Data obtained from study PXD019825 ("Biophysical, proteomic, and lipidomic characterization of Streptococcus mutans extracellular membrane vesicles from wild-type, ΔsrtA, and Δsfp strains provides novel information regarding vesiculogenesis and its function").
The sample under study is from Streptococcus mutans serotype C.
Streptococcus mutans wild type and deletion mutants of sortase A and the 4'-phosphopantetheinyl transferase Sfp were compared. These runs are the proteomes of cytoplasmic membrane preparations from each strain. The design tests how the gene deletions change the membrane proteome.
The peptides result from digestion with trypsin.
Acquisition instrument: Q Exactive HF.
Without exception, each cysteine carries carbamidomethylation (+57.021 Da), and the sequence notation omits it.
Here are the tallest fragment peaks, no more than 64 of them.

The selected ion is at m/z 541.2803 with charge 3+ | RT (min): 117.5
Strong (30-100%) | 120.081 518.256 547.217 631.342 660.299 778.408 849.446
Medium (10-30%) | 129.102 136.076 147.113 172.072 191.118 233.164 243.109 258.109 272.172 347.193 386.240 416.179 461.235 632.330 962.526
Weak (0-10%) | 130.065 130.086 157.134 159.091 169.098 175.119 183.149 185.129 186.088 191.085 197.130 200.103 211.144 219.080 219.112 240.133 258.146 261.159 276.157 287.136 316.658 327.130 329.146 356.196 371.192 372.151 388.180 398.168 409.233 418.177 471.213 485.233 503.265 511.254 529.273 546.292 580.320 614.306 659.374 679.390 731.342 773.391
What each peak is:
ion	m/z
y1	147.113
y2	276.157
y3	347.193
y4	461.235
y5	518.256
y6	631.342
y7	778.408
y8	849.446
y9	962.526
b2	219.080
b4	418.177
b5	547.217
b6	660.299
b7	773.391
y1-H2O	129.102
y1-NH3	130.086
y2-H2O	258.146
y6-NH3	614.306
a2	191.085
IA-CO internal	157.134
GN internal	172.072
IA internal	185.129
NA internal	186.088
AF-CO internal	191.118
AQ internal	200.103
AF internal	219.112
FI-CO internal	233.164
GNA internal	243.109
QE internal	258.109
FI internal	261.159
SAQ internal	287.136
AQE internal	329.146
IGNA internal	356.196
QEI internal	371.192
GNAE internal	372.151
SAQE internal	416.179
imm. F	120.081
Rank 1: MSAQEIIAFIGNAEK
Probability correct: 99%
PTMs: none; Intensity explained: 78%; Backbone bonds with an ion: 12 of 14; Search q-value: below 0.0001; Measured neutral mass: 1620.819 Da; Residues the ladder does not order: M1-S2, A3-Q4